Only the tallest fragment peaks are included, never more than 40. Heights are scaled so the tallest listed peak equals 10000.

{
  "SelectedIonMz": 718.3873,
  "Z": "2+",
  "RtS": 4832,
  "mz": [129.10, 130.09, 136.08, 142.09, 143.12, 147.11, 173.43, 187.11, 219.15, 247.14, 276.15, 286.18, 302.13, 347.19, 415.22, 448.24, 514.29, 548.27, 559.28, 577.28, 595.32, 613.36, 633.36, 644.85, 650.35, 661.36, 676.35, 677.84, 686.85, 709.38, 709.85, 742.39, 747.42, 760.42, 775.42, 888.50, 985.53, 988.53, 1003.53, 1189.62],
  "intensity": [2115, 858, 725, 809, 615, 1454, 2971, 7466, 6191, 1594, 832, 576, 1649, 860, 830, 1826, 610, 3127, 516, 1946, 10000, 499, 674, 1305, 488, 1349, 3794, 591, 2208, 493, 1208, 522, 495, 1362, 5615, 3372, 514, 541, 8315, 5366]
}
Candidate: FVK(+58.01)DIVVETAEK (likely)
Precursor neutral mass: 1434.760 Da
Matched peaks: 129.10 [y1-H2O], 130.09 [y1-NH3], 147.11 [y1], 219.15 [a2], 247.14 [b2], 276.15 [y2], 286.18 [internal VK(+58.01)], 302.13 [internal K(+58.01)D], 347.19 [y3], 415.22 [internal K(+58.01)DI], 448.24 [y4], 514.29 [internal VK(+58.01)DI], 548.27 [b4], 559.28 [y5-H2O], 577.28 [y5], 595.32 [y10++], 633.36 [a5], 644.85 [y11++], 661.36 [b5], 676.35 [y6], 709.38 [p-H2O++], 760.42 [b6], 775.42 [y7], 888.50 [y8], 985.53 [y9-H2O], 988.53 [b8], 1003.53 [y9], 1189.62 [y10]

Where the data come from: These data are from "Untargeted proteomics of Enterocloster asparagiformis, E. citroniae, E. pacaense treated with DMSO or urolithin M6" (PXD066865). Study of urolithin metabolism by gut Enterocloster species. Cultures of E. asparagiformis, E. citroniae and E. pacaense were treated with urolithin M6 or DMSO vehicle, and untargeted proteomics was used to find proteins induced by the urolithin, leading to a 10-hydroxy urolithin dehydroxylase operon (uxd). Sample details: material: cell lysate; treatment: vehicle (DMSO); time: 4 h. The peptides come from proteins digested with trypsin. The experiment used Orbitrap Fusion as its mass spectrometer.